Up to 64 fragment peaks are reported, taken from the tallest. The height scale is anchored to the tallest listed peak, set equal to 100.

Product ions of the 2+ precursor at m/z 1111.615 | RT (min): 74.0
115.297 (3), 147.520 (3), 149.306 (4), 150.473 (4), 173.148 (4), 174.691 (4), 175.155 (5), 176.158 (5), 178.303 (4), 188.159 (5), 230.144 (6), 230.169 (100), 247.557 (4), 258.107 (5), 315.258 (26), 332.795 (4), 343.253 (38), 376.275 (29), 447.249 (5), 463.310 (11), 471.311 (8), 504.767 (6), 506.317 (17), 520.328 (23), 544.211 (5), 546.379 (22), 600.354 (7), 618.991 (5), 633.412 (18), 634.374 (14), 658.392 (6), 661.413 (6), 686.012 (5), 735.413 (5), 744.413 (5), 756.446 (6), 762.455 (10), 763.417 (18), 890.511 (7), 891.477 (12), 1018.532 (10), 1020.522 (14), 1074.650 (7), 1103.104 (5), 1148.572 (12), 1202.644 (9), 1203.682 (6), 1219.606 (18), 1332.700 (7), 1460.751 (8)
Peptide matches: {"(+229.16)-IYQEQEQALQELGSK(+229.16)": "90%"}
Formula: C92[13C]8H162N22[15N]2O32
Monoisotopic mass: 2221.1996 Da
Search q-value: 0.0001
Protein: RUN and FYVE domain-containing protein 2 (Rufy2, Q8R4C2)
Protein's organism: Mus musculus
Measured neutral mass: 2221.215 Da
Peak identities:
230.169	cleaved tag
258.107	int(QE)
315.258	a1
343.253	b1
376.275	y1
463.310	y2
506.317	b2
520.328	y3
633.412	y4
634.374	b3
762.455	y5
763.417	b4
890.511	y6
891.477	b5
1020.522	b6
1148.572	b7
1219.606	b8
1332.700	b9
1460.751	b10
Looks chimeric with: (+229.16)-IQEGVFDINNEANGIK(+229.16) [z=2] - b2 471.311, y3 546.379, b3 600.354, b5 756.446, b7 1018.532

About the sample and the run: Species in the dataset: Homo sapiens and Mus musculus. Recorded for this sample: method: TMT isobaric labelling, high pH reversed-phase fractionation, nanoLC-MS/MS DDA; fraction: fraction 11. Enzyme used for proteolysis: trypsin. Tandem mass spectra were obtained by HCD.